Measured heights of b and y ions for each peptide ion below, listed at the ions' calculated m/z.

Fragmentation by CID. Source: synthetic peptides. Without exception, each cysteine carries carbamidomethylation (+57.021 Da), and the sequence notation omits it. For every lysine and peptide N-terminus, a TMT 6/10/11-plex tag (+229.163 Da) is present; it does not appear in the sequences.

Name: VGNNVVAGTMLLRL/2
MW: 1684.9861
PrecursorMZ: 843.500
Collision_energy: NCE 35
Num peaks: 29
288.203 2 y2
329.239 14 b1
386.260 6 b2
401.287 4 y3
402.244 2 y7^2
500.303 10 b3
514.371 6 y4
593.852 4 y11^2
614.346 41 b4
645.412 8 y5
650.874 4 y12^2
679.385 2 y13^2
713.414 49 b5
746.459 8 y6
777.953 100 b13^2
803.481 24 y7
812.483 59 b6
874.518 29 y8
883.520 24 b7
940.541 8 b8
973.586 41 y9
1041.589 14 b9
1072.655 16 y10
1172.630 14 b10
1186.698 12 y11
1285.714 12 b11
1300.741 8 y12
1357.762 45 y13
1398.798 8 b12

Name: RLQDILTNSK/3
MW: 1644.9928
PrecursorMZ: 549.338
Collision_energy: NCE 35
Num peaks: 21
193.639 1 b1^2
314.211 5 b3^2
339.703 1 y4^2
371.724 100 b4^2
376.276 14 y1
386.271 1 b1
428.266 25 b5^2
463.308 25 y2
484.808 32 b6^2
499.355 2 b2
535.332 19 b7^2
577.351 32 y3
592.353 19 b8^2
627.414 2 b3
635.869 4 b9^2
678.398 37 y4
742.441 5 b4
791.482 12 y5
855.525 6 b5
904.567 23 y6
968.609 6 b6

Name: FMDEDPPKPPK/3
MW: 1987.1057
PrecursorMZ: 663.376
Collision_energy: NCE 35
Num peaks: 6
464.323 4 y4^2
512.850 2 y5^2
561.376 100 y6^2
570.381 2 y3
623.306 1 b3
867.376 36 b5

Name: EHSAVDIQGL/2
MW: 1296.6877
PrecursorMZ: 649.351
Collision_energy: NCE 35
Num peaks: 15
317.182 7 y3
359.213 1 b1
377.208 4 b5^2
430.266 3 y4
434.722 65 b6^2
491.264 28 b7^2
496.272 4 b2
545.293 3 y5
555.293 100 b8^2
583.304 41 b3
654.341 4 b4
753.409 22 b5
802.430 1 y8
868.436 17 b6
981.520 31 b7

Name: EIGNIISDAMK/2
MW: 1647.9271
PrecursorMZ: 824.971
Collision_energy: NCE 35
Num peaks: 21
359.213 25 b1
376.276 21 y1
472.297 15 b2
507.316 11 y2
529.318 8 b3
560.815 2 y8^2
578.353 100 y3
643.361 35 b4
693.380 11 y4
756.445 43 b5
780.412 43 y5
869.529 27 b6
893.496 44 y6
956.561 9 b7
1006.580 11 y7
1071.588 81 b8
1120.623 8 y8
1142.625 11 b9
1177.645 30 y9
1273.666 12 b10
1290.729 20 y10

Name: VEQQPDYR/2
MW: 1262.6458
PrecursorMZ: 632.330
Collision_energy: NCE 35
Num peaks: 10
329.239 2 b1
338.182 75 y2
458.281 6 b2
550.262 2 y4
586.340 3 b3
714.398 12 b4
806.379 3 y6
926.478 100 b6
935.422 4 y7
1089.541 3 b7

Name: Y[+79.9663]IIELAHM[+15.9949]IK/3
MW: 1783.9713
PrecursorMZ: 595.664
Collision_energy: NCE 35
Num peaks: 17
376.276 16 y1
387.231 8 y4^2
422.749 4 y5^2
473.200 3 b1
479.291 7 y6^2
489.360 16 y2
543.813 5 y7^2
575.299 100 b7^2
586.284 34 b2
636.395 6 y3
648.817 7 b8^2
699.368 2 b3
705.359 5 b9^2
773.454 1 y4
828.411 10 b4
941.495 4 b5
1012.532 10 b6

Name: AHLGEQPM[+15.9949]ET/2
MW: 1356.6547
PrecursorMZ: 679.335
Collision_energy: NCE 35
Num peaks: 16
301.207 1 b1
396.144 3 y3
433.240 10 b6^2
438.266 7 b2
481.766 7 b7^2
493.196 60 y4
551.350 8 b3
555.284 33 b8^2
608.372 3 b4
619.805 97 b9^2
621.255 25 y5
737.414 17 b5
807.319 3 y7
865.473 100 b6
920.403 3 y8
962.526 1 b7

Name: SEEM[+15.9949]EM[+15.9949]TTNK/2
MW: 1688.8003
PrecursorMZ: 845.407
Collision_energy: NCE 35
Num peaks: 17
317.202 18 b1
376.276 43 y1
446.245 61 b2
490.319 50 y2
575.287 100 b3
591.366 57 y3
692.414 54 y4
722.323 21 b4
851.365 36 b5
968.492 21 y6
998.401 11 b6
1099.448 11 b7
1115.527 21 y7
1200.496 11 b8
1244.570 18 y8
1314.539 21 b9
1373.613 7 y9

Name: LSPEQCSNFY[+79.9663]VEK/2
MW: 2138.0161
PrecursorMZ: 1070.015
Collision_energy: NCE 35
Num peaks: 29
343.254 14 b1
376.276 28 y1
430.286 39 b2
505.318 21 y2
527.339 6 b3
604.387 19 y3
656.382 32 b4
678.299 1 y8^2
742.328 8 y9^2
784.440 23 b5
806.849 4 y10^2
847.416 19 y4
855.376 8 y11^2
898.892 11 y12^2
944.471 20 b6
994.485 27 y5
1031.503 100 b7
1108.528 11 y6
1145.546 14 b8
1195.560 19 y7
1292.614 11 b9
1355.590 5 y8
1483.649 2 y9
1535.644 7 b10
1612.692 15 y10
1634.712 6 b11
1709.744 31 y11
1763.755 13 b12
1796.776 10 y12

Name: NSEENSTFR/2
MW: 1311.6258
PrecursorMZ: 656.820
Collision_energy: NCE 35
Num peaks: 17
322.187 9 y2
344.213 27 b1
377.180 1 y6^2
423.235 7 y3
431.245 17 b2
485.217 2 y8^2
510.267 13 y4
560.288 68 b3
624.310 100 y5
689.330 68 b4
753.353 56 y6
803.373 41 b5
882.395 20 y7
890.405 28 b6
969.427 45 y8
991.453 38 b7
1138.521 34 b8

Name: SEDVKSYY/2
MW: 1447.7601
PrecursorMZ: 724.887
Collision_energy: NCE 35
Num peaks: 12
317.202 6 b1
446.245 13 b2
509.303 21 b5^2
552.819 21 b6^2
561.272 100 b3
634.350 60 b7^2
660.340 9 b4
789.434 15 y4
888.503 80 y5
1003.530 14 y6
1017.598 2 b5
1132.572 7 y7

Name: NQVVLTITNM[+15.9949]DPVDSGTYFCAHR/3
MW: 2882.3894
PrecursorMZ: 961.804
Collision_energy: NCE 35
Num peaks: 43
312.178 5 y2
344.213 2 b1
345.661 2 y5^2
383.215 5 y3
427.192 1 y6^2
472.272 7 b2
477.716 5 y7^2
506.227 2 y8^2
543.246 16 y4
571.340 19 b3
607.256 7 y10^2
656.791 4 y11^2
670.409 32 b4
690.314 22 y5
705.317 100 y12^2
762.830 11 y13^2
783.493 32 b5
836.348 9 y14^2
853.377 23 y6
884.540 31 b6
943.893 15 y16^2
954.425 1 y7
997.624 20 b7
1000.435 4 y17^2
1011.447 26 y8
1050.959 5 y18^2
1098.479 52 y9
1107.501 6 y19^2
1157.036 4 y20^2
1206.570 2 y21^2
1212.715 9 b9
1213.505 35 y10
1270.599 2 y22^2
1312.574 6 y11
1355.146 19 b22^2
1359.750 6 b10
1409.627 30 y12
1474.777 38 b11
1524.654 9 y13
1670.898 2 b13
1671.689 4 y14
1785.732 6 y15
1886.780 1 y16